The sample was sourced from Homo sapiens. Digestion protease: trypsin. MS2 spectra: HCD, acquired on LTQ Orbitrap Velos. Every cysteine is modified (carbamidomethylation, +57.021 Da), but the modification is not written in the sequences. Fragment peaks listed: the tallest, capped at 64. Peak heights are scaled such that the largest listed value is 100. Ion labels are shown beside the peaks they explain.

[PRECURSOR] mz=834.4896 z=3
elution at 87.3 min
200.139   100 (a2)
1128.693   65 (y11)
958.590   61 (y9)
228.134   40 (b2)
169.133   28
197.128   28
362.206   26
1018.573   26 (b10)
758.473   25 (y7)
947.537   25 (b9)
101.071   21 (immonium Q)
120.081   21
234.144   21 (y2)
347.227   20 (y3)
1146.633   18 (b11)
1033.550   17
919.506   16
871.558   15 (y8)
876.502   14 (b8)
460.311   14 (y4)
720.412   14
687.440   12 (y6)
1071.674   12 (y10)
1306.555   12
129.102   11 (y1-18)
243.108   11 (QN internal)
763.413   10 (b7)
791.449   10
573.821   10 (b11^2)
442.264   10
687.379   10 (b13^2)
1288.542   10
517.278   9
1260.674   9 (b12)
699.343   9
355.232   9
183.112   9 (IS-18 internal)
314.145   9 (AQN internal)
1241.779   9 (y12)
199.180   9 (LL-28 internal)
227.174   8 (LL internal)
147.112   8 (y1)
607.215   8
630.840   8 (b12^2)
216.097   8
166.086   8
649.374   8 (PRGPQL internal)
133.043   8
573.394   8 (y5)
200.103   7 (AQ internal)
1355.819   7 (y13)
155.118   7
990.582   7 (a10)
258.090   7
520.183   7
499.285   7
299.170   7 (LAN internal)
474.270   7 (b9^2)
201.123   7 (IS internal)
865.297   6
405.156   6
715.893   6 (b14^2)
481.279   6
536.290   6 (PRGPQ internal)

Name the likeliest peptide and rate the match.
NIPRGPQLAAQNLGISLANLLLSK
Chance of being right: 99%

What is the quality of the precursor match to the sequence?
By calculation the m/z is 834.4903, which means an error of -0.8 ppm.